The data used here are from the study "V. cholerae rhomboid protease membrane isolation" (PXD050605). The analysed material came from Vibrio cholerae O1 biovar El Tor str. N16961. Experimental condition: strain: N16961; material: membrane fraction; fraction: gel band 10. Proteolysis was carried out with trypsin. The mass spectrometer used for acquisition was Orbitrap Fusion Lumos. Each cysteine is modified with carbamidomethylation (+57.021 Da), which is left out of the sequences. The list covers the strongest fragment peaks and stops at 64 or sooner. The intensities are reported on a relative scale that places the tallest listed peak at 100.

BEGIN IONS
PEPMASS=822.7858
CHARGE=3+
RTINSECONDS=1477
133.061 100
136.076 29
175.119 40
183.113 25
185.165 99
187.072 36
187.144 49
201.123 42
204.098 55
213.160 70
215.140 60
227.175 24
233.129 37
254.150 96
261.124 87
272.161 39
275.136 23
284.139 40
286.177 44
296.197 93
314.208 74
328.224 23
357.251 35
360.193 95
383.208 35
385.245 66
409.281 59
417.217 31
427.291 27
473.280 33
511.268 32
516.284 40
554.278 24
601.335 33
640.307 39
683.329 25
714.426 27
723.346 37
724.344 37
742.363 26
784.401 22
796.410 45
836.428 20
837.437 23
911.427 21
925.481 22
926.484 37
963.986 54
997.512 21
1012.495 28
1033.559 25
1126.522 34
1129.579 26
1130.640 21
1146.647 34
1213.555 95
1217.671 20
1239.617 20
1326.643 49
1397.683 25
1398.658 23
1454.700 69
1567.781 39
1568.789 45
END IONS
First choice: LVTILPYVLGALSNTDIENQHR
Probability correct: 99%
Modifications: none
Calculated monoisotopic mass: 2465.3278 Da
Precursor mass error: +3.1 ppm
Intensity explained: 51%
Bonds covered: 16 of 21
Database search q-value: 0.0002
Protein's organism: Vibrio cholerae
Precursor neutral mass: 2465.336 Da
Peak assignments:
* 136.08 = imm Y
* 175.12 = y1+
* 185.17 = a2+
* 213.16 = b2+
* 254.15 = int(ALS-H2O)
* 272.16 = int(ALS)
* 296.20 = b3-H2O+
* 314.21 = b3+
* 328.22 = int(TIL)
* 360.19 = int(PYV)
* 409.28 = b4-H2O+
* 427.29 = b4+
* 473.28 = int(LPYV)
* 554.28 = y4+
* 601.34 = int(PYVLGA)
* 683.33 = y5+
* 784.40 = y14++
* 796.41 = y6+
* 911.43 = y7+
* 963.99 = y17++
* 1012.50 = y8+
* 1126.52 = y9+
* 1213.56 = y10+
* 1326.64 = y11+
* 1397.68 = y12+
* 1454.70 = y13+
* 1567.78 = y14+
* 1568.79 = y14+ M+1